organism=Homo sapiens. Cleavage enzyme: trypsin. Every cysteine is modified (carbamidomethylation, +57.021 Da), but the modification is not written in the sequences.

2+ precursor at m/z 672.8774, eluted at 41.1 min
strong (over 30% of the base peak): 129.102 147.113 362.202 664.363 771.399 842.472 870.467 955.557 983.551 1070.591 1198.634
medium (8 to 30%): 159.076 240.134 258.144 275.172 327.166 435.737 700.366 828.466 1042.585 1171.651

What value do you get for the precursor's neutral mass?
Multiplying (m/z − 1.00728) by 2 gives a neutral mass of 1343.740 Da.

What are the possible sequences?
1) RVSEVEAVLSQK [secure]

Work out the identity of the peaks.
  129.102 y1-H2O
  147.113 y1
  258.144 y2-NH3
  275.172 y2
  362.202 y3
  435.737 b8++
  664.363 precursor-NH3++
  700.366 b6
  771.399 b7
  842.472 a8
  870.467 b8
  955.557 a9
  983.551 b9
  1042.585 a10
  1070.591 b10
  1198.634 b11